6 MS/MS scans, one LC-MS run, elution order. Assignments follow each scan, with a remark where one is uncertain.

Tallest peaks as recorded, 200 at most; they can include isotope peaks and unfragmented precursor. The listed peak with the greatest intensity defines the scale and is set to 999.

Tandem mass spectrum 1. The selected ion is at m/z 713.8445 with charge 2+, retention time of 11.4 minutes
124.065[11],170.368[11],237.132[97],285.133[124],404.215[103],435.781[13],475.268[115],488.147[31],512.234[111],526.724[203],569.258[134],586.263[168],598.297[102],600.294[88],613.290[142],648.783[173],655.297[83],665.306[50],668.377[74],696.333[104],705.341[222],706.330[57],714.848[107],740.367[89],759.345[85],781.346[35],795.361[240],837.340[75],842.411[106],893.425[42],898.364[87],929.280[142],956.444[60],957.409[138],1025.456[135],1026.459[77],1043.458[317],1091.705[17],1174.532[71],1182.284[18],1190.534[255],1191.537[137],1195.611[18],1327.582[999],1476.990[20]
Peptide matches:
  VHFSDGSVH(cam)QEK (0.75)
  none of these (0.25)
Ions assigned:
mz,ion
237.132,b2+
285.133,internal HF
404.215,y3+
512.234,b9++
586.263,b5+
598.297,y4+
655.297,y11-H2O++
956.444,y8+
1025.456,y9-H2O+
1026.459,y9-H2O+ 13C
1043.458,y9+
1190.534,y10+
1191.537,y10+ 13C
1327.582,y11+

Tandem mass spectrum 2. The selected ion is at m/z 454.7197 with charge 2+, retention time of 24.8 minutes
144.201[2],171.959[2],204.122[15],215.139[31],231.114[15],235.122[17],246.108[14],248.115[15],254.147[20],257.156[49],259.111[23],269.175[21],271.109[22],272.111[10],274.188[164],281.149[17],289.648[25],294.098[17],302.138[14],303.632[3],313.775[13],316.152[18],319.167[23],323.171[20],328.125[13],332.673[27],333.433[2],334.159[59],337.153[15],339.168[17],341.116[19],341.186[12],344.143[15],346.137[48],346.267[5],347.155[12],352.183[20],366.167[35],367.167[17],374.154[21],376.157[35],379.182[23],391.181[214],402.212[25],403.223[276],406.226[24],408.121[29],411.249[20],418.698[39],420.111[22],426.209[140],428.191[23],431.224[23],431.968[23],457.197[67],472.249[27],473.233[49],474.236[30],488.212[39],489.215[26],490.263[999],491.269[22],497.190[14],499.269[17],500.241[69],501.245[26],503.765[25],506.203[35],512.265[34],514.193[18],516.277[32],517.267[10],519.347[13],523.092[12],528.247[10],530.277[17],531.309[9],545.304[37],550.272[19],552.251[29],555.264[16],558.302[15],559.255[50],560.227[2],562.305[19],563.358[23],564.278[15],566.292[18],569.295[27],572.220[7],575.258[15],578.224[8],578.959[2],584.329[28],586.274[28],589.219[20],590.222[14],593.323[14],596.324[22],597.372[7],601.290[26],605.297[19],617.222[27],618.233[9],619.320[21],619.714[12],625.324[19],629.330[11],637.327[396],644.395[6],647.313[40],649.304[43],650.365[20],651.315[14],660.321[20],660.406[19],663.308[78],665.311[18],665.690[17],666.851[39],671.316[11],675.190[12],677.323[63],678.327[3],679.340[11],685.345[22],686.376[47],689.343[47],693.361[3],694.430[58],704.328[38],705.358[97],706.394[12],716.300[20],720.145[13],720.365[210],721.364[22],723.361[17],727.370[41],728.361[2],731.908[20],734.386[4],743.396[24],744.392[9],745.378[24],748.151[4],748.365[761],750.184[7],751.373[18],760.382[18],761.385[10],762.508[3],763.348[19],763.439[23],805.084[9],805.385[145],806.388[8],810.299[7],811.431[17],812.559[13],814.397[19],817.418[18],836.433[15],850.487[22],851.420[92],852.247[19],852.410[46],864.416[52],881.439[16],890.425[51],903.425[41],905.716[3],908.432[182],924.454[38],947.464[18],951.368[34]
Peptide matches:
  GMT(-h2o)FSEVR (0.90)
Molecular formula: C39H61N11O12S
Residues the ladder does not order: V7-R8
Ions assigned:
mz,ion
257.156,y2-NH3+
274.188,y2+
316.152,internal SEV
319.167,y5++
403.223,y3+
426.209,y7++
472.249,y4-H2O+
473.233,y4-NH3+
474.236,y4-NH3+ 13C
490.263,y4+
491.269,y4+ 13C
506.203,b5+
619.320,y5-H2O+
637.327,y5+
716.300,b7-H2O+
720.365,y6+
721.364,y6+ 13C
851.420,y7+
908.432,prec+

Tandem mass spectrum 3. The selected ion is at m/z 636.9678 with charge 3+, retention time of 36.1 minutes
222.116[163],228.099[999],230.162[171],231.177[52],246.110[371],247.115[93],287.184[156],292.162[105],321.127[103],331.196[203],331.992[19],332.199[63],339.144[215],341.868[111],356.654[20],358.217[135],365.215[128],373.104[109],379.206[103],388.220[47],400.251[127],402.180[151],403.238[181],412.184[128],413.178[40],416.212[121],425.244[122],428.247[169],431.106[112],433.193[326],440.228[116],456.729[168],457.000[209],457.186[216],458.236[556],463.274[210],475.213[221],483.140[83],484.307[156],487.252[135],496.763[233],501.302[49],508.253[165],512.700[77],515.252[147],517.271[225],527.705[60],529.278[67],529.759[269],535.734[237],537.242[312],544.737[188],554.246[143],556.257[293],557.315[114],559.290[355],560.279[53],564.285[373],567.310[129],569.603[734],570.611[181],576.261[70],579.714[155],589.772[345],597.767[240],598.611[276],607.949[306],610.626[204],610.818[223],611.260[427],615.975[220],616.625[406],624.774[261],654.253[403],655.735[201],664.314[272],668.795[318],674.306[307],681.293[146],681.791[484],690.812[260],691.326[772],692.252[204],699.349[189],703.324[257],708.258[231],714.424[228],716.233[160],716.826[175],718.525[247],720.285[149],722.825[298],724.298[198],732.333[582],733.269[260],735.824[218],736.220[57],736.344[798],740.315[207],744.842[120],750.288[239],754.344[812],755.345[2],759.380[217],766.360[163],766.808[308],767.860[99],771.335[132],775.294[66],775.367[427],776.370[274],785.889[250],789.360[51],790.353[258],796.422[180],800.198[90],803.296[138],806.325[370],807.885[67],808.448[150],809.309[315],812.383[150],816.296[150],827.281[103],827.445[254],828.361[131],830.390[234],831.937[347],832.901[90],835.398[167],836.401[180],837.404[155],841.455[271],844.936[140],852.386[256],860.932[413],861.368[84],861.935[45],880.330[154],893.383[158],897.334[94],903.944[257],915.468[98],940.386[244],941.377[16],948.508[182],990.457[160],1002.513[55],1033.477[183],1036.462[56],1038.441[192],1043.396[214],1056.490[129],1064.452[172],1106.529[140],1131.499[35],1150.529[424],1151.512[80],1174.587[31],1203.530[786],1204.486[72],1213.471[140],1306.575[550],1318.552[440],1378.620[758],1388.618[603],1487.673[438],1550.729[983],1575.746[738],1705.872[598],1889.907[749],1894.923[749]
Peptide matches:
  TSGLGIADPIATNDTPEGR plus an aluminium ion in place of three protons (+23.958 Da), site not determined (0.40)
  none of these (0.60)
Ions assigned:
mz,ion
228.099,b3-H2O+
246.110,b3+
247.115,b3+ 13C
388.220,a5+
416.212,b5+
440.228,y4-H2O+
457.186,y8++
458.236,y4+
559.290,y5+
597.767,y11++
681.791,y13-H2O++
690.812,y13++
852.386,y17-NH3++
1550.729,y15+

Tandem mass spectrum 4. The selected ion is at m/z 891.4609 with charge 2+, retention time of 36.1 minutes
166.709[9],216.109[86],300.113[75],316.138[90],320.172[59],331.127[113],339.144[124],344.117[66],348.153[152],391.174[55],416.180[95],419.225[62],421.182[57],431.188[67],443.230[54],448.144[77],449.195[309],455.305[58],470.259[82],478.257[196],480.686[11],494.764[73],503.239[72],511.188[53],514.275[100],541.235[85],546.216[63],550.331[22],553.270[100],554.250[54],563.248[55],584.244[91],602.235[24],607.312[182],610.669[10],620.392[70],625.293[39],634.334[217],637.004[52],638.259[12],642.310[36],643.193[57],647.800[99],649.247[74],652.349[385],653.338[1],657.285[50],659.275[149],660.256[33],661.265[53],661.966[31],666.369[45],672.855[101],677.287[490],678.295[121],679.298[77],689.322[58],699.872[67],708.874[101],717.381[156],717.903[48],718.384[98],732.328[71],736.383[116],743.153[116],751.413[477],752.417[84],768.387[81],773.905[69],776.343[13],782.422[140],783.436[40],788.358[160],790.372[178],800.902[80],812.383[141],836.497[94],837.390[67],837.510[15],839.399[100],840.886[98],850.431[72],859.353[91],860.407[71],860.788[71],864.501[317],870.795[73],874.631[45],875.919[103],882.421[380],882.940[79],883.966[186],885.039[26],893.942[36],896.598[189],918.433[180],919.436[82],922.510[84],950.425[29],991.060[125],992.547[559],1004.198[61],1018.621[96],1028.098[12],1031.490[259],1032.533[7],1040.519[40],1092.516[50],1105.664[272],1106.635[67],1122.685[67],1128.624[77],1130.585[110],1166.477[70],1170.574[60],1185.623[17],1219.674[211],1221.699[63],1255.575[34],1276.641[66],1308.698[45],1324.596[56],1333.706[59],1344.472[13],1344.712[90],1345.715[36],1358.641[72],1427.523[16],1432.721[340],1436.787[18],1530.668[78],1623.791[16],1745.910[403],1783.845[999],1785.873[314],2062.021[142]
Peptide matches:
  SNHVTIVLGAINNTQSN (0.99)
Molecular formula: C74H124N24O27
Residues the ladder does not order: S1-H3, T5-I6, G9-A10, Q15-N17
Ions assigned:
mz,ion
331.127,y3-NH3+
339.144,b3+
348.153,y3+
421.182,b4-NH3+
431.188,y4-H2O+
443.230,internal INNT
449.195,y4+
546.216,y5-NH3+
563.248,y5+
634.334,b6-H2O+
652.349,b6+
659.275,y6-H2O+
660.256,y6-NH3+
677.287,y6+
678.295,y6+ 13C
679.298,y6+ 13C2
708.874,b14-H2O++
717.903,b14++
751.413,b7+
752.417,b7+ 13C
782.422,y15-NH3++
790.372,y7+
836.497,a8+
864.501,b8+
882.940,prec-NH3++
918.433,y9+
919.436,y9+ 13C
992.547,b10+
1130.585,y11+
1219.674,b12+
1333.706,b13+
1344.712,y13+
1345.715,y13+ 13C

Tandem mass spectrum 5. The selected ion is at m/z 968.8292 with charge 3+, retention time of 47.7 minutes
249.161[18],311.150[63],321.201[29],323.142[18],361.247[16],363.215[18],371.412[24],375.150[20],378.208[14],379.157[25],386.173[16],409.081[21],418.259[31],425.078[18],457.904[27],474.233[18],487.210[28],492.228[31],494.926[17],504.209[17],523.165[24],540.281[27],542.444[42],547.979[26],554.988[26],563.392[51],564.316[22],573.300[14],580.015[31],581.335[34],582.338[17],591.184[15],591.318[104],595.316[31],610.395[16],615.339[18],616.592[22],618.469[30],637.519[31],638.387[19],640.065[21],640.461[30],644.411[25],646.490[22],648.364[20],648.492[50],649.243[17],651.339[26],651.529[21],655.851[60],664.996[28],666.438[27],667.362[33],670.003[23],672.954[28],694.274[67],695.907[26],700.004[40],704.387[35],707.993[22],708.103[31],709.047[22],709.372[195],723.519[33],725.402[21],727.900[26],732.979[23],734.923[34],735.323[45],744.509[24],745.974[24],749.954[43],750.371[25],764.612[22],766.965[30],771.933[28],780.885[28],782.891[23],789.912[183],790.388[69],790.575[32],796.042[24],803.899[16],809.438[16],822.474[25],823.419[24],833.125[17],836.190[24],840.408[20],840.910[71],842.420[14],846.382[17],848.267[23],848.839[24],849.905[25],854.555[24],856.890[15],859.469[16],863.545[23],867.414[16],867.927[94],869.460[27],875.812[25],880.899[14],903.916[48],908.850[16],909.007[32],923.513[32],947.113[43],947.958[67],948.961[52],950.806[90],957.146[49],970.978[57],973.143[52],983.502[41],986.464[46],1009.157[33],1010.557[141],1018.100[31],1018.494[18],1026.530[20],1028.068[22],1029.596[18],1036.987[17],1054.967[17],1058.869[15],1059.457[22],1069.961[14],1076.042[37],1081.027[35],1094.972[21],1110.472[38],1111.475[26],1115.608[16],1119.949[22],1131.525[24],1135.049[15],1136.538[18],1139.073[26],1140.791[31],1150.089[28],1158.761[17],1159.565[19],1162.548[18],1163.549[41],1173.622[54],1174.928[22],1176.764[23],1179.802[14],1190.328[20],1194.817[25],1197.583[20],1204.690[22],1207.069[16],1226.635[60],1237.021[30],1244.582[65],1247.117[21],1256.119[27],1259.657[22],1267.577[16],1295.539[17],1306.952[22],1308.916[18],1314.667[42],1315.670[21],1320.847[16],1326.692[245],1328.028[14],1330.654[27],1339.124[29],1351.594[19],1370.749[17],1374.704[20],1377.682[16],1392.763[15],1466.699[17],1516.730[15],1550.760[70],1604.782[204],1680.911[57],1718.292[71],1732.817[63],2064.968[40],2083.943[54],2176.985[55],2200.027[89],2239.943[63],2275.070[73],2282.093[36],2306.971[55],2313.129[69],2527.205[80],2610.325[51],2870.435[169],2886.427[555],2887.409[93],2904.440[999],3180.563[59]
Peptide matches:
  YLTNVLMHSLQN(deam)YTNTSTIQYGLTK (0.45)
  YLTNVIMHSLQN(deam)YTNTSTIQYGLTK (0.45)
These differ only by I and L, which have the same mass.
Ions assigned for the leading candidate:
mz,ion
249.161,a2+
361.247,y3+
378.208,b3+
418.259,y4+
474.233,b4-H2O+
573.300,b5-H2O+
581.335,y5+
582.338,y5+ 13C
591.318,b5+
704.387,b6+
780.885,b13-H2O++
822.474,y7+
840.408,b14++
923.513,y8+
947.958,b16++
1010.557,y9+
1162.548,b20++
1314.667,y23++
1326.692,y12+
1604.782,y14+
1732.817,y15+
2064.968,b18-H2O+
2527.205,y22+
2610.325,y23-H2O+
2904.440,prec+

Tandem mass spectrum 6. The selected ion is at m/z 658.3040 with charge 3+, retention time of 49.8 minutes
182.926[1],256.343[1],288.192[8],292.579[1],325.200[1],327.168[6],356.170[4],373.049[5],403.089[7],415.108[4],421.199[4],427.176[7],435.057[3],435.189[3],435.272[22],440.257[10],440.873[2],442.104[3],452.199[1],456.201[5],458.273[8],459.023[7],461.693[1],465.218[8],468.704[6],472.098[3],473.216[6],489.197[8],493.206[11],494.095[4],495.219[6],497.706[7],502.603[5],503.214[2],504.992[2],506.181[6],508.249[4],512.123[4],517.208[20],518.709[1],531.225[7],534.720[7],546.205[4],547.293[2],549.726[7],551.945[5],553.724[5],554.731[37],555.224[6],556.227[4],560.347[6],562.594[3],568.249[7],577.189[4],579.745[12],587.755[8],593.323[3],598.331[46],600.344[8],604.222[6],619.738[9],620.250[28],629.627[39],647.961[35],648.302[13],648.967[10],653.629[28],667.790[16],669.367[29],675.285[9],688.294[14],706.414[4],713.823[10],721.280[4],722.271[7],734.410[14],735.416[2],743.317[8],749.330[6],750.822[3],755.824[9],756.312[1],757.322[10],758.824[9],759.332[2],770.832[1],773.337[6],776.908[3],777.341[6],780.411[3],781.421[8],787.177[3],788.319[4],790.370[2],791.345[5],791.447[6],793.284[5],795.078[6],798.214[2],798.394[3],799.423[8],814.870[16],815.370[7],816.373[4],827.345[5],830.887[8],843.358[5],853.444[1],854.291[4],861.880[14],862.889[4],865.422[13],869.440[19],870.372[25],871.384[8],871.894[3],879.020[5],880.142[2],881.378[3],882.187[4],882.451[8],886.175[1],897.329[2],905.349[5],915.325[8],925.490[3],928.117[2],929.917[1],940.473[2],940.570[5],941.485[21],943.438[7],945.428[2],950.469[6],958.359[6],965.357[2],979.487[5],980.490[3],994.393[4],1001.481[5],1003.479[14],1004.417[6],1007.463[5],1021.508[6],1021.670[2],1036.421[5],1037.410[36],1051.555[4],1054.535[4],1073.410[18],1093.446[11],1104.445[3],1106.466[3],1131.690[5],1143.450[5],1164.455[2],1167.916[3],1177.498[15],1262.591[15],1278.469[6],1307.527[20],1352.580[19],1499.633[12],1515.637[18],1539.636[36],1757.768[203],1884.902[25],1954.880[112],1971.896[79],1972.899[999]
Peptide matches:
  SKEIYLM(ox)NAAEAYFLR, carrying a calcium ion in place of two protons (+37.947 Da) at an undetermined site (0.90)
Ions assigned:
mz,ion
327.168,b3-H2O+
435.272,y3+
598.331,y4+
620.250,y10++
667.790,y11-H2O++
669.367,y5+
688.294,b12++
734.410,b6+
735.416,b6+ 13C
749.330,y12-H2O++
814.870,y13++
815.370,y13++ 13C
843.358,b14++
870.372,y14-H2O++
943.438,y15++
1352.580,y11+
1515.637,y12+
1757.768,y14+
1972.899,prec+

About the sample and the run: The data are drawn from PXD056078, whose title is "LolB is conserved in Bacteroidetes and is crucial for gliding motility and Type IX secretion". Sample: Flavobacterium johnsoniae. Enzyme: trypsin. Acquisition was done on timsTOF Pro.